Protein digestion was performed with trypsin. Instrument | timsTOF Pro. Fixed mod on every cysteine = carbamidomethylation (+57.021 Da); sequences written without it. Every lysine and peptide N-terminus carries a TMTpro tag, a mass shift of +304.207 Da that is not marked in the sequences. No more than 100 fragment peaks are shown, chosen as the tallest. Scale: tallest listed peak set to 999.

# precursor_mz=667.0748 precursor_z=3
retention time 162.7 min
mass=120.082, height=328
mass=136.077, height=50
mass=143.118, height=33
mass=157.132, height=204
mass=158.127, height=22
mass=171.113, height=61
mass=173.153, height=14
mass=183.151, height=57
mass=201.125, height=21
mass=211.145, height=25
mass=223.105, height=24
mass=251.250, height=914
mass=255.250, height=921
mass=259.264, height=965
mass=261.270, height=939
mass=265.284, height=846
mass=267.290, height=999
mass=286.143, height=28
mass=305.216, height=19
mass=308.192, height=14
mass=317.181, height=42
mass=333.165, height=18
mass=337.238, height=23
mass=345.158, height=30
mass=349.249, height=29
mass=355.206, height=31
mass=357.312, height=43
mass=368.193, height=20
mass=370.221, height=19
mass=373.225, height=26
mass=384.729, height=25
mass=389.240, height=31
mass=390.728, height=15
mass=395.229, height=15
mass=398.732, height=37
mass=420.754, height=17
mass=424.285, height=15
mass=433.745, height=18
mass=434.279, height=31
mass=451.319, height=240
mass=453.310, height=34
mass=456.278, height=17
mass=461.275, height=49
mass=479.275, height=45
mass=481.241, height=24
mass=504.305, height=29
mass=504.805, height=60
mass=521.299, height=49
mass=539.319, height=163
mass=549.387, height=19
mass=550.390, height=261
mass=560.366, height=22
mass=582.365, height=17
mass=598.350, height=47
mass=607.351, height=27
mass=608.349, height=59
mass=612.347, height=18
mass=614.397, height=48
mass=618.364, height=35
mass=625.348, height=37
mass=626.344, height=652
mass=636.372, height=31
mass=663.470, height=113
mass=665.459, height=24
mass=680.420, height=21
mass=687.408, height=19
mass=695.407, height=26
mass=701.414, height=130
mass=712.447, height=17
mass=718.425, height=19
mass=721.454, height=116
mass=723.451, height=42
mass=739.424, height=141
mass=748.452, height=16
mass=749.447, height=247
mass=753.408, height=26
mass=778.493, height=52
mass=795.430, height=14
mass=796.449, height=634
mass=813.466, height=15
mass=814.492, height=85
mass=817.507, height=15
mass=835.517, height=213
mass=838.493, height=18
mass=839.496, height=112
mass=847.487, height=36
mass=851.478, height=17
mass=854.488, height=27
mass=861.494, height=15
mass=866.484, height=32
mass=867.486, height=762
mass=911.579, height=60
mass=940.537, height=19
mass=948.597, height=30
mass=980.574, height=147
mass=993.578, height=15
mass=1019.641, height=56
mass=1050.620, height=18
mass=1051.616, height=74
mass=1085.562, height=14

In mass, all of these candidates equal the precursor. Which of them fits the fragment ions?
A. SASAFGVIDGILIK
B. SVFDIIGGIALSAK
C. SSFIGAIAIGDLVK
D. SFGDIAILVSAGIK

C, namely SSFIGAIAIGDLVK.

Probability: 99%
Fragment matches:
* 867.486 = b6
* 626.344 = b3
* 796.449 = b5
* 120.082 = F immonium
* 550.390 = y2
* 451.319 = y1
* 835.517 = y5
* 980.574 = b7
* 739.424 = b4
* 663.470 = y3
* 839.496 = a6
* 1051.616 = b8
* 1019.641 = y7
* 778.493 = y4
* 461.275 = b2-18
* 598.350 = a3
* 479.275 = b2
* 948.597 = y6
* 817.507 = y5-18